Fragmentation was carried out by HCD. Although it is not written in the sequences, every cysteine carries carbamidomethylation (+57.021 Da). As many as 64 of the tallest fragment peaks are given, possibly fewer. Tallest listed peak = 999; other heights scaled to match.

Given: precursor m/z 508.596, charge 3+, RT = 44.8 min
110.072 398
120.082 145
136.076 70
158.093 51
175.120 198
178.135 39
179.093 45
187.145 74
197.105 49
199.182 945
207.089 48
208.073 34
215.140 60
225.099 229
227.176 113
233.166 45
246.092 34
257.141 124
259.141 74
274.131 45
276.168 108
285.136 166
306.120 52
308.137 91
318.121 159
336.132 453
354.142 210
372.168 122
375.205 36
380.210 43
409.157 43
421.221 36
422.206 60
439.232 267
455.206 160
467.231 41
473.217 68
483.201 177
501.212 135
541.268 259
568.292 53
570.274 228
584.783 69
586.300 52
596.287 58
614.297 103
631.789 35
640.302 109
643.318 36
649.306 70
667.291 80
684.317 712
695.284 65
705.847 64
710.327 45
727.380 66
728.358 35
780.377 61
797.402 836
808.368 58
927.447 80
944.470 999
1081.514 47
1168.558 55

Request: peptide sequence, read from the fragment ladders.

Given a precursor m/z of 508.596 and a charge of 3+, the neutral mass equals 1522.766 Da.

y series, read from the C-terminus, beginning at water plus a proton (19.018):
y1 175.120: +156.102 = R
y2 276.168: +101.048 = T
y3 439.232: +163.064 = Y
y4 570.274: +131.042 = M
y5 684.317: +114.043 = N
y6 797.402: +113.085 = L/I
y7 944.470: +147.068 = F
y9 1168.558: +224.088 = a gap that may be H + S (this step gives no order)
MH+ minus the last y ion: 355.22 = an open gap

The b series is read from the N-terminus and starts from a proton (1.007):
b2 227.176: +226.169 = perhaps L/I + L/I
b ion 727.380: +500.204 = an open gap

From b 227.176, y 1168.558 and the neutral mass: 129.05 = E

So far the sequence reads {226.169}E{224.088}FLNMYTR, with masses in place of the unread parts. Each L may be isoleucine.

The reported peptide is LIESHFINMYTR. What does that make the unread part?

Gap 226.169 -> LI (226.168)
Gap 224.088 -> SH (224.091)
The whole peptide comes to 1522.760 Da, against 1522.766 measured.

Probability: 99%
Matched peaks:
  175.12 y1
  276.17 y2
  439.23 y3
  570.27 y4
  684.32 y5
  797.40 y6
  944.47 y7
  541.27 y8^2
  1168.56 y9
  584.78 y9^2
  649.31 y10^2
  705.85 y11^2
  227.18 b2
  727.38 b6
  158.09 y1-NH3
  259.14 y2-NH3
  421.22 y3-H2O
  422.21 y3-NH3
  667.29 y5-NH3
  780.38 y6-NH3
  927.45 y7-NH3
  640.30 y10-H2O^2
  199.18 a2
  197.11 internal SH-CO
  207.09 internal SH-H2O
  225.10 internal SH
  246.09 internal NM
  257.14 internal HF-CO
  285.14 internal HF
  336.13 internal ESH-H2O
  354.14 internal ESH
  372.17 internal SHF
  375.21 internal FIN
  409.16 internal NMY
  501.21 internal ESHF
  110.07 H immonium
  120.08 F immonium
  136.08 Y immonium